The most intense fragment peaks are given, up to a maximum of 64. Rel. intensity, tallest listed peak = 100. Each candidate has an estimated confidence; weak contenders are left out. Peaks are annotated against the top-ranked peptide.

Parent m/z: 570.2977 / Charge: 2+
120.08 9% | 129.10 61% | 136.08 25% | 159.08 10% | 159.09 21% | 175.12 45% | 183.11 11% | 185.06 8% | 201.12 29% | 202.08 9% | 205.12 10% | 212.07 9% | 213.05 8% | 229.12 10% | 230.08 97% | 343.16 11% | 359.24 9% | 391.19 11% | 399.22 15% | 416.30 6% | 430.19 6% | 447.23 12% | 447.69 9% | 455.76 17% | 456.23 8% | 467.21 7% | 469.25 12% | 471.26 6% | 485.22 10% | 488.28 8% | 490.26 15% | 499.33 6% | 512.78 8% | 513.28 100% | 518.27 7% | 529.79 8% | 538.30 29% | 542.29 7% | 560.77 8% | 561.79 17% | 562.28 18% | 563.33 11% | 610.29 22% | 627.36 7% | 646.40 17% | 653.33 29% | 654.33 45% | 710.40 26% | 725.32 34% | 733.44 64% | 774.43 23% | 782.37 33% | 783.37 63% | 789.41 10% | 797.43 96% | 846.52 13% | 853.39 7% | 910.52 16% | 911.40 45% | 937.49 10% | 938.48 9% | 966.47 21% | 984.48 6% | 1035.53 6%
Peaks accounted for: {"120.08": "F immonium", "175.12": "y1", "202.08": "a2", "212.07": "b2-H2O", "213.05": "b2-NH3", "230.08": "b2", "343.16": "b3", "399.22": "y6^2+", "416.30": "y3", "430.19": "b4", "455.76": "y7^2+", "499.33": "y4-CH4SO", "512.78": "y8^2+", "538.30": "precursor-CH4SO^2+", "561.79": "precursor-NH3^2+", "563.33": "y4", "646.40": "y5-CH4SO", "710.40": "y5", "733.44": "y6-CH4SO", "797.43": "y6", "846.52": "y7-CH4SO", "910.52": "y7"}
Best hit: DNISFM(+15.99)LKR, 99%
Molecular formula: C49H82N14O15S
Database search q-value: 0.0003
Protein match: Tyrosine-protein kinase JAK1 (JAK1, P23458)
Position in protein: 534-542
Residues the ladder does not order: L7-K8

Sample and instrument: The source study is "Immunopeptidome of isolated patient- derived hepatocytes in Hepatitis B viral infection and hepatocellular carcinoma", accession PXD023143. Source species: Homo sapiens. Conditions of this sample: extract: HLA-I bound peptides (immunoprecipitation). Digestion: none; peptides measured without protease treatment. Spectra were acquired by HCD fragmentation; the instrument was Orbitrap Fusion Lumos.